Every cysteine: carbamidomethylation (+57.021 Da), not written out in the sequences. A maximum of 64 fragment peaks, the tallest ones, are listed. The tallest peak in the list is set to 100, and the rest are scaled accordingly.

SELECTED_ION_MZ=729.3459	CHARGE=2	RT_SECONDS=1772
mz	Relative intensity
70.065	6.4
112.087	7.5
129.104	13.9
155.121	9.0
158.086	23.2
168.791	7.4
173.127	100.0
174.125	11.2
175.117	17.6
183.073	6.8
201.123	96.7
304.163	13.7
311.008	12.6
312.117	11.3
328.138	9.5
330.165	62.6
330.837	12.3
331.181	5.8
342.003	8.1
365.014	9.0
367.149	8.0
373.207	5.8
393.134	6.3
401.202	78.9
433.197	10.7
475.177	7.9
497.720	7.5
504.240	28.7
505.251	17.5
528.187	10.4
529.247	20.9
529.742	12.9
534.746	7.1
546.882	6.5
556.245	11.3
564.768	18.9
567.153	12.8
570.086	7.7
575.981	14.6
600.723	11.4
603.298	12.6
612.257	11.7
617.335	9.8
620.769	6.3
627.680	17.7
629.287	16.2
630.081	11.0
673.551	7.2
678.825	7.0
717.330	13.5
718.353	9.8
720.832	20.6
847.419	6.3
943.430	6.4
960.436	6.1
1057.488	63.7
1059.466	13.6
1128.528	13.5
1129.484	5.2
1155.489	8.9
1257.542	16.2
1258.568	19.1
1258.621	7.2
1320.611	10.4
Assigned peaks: y1 +R (175.12), y2 +E (304.16), y4 +AE (504.24), y8 (960.44), y9 +P (1057.49), y9²⁺ (529.25), y10 +A (1128.53), y10²⁺ (564.77), y11²⁺ +E (629.29), y12²⁺ +V (678.83), b2 +TV (201.12), b3 +E (330.17), b4 +A (401.20), y11-NH3²⁺ (620.77), a2 (173.13), a4 (373.21), prec-NH3²⁺ (720.83), P immonium (70.07), R-NH3 immonium (112.09)
Sequence: TVEAPNENVAEER 0.99
Formula: C59H96N18O25
Monoisotopic mass: 1456.6794 Da
Intensity explained: 55%
Protein match: Large ribosomal subunit protein eL20 (rplX, I3R0W1)
Protein's organism: Haloferax mediterranei
Neutral mass: 1456.677 Da

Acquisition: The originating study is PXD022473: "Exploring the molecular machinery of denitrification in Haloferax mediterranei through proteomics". Sample from Haloferax mediterranei ATCC 33500. Sample conditions: strain: R-4 (ATCC 33500); material: membrane fraction (detergent micelles); genotype: wild type; treatment: anaerobic with 50 mM nitrate (denitrifying); time: 6 days anaerobic incubation; medium: 20% salt water with 0.5% yeast extract; extract: Triton X-100 solubilised membrane proteins; method: reversed-phase peptide LC, positive ESI QTOF, Auto MS/MS. Protein digestion was performed with trypsin. The spectra were recorded with CID fragmentation.